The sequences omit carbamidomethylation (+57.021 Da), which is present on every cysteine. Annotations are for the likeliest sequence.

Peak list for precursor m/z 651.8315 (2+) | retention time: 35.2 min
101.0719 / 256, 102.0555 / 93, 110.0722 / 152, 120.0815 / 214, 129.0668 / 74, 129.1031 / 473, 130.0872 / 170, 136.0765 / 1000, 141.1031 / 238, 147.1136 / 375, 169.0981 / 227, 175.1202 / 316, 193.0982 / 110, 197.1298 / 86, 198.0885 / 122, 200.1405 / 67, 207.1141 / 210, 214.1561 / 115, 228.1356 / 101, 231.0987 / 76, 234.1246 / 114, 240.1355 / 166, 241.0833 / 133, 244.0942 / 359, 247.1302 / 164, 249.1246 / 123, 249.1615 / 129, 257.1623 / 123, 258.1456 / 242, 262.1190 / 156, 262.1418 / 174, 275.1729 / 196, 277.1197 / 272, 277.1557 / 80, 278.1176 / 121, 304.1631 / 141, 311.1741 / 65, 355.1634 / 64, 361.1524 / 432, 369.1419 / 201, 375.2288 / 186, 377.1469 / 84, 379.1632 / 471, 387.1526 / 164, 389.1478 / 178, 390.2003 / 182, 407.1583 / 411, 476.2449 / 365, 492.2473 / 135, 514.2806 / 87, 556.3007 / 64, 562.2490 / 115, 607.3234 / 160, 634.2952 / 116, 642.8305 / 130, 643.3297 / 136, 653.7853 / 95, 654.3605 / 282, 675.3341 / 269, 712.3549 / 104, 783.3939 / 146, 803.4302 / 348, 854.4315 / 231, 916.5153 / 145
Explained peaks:
- imm Q, 101.07
- a1, 102.06
- y1, 175.12
- a2, 231.10
- b2-H2O, 241.08
- y2, 304.16
- b3-H2O, 369.14
- b3, 387.15
- y8-NH3++, 514.28
- y4, 562.25
- parent-H2O++, 642.83
- parent-H2O++ isotope, 643.33
- y5, 675.33
- y6, 803.43
- y7, 916.52
Best candidate: EEQIKLEEER (99%)
Modifications: none
Precursor error: +1.6 ppm
Share of listed intensity explained: 21%
Neutral mass: 1301.648 Da
Order not shown by the fragments: E1-Q3

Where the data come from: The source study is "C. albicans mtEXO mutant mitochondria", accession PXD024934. The sample was taken from Candida albicans. Recorded for this sample: material: isolated mitochondria; extract: FASP trypsin digest. Cleaved with trypsin. Spectra were recorded on LTQ Orbitrap Elite using HCD fragmentation.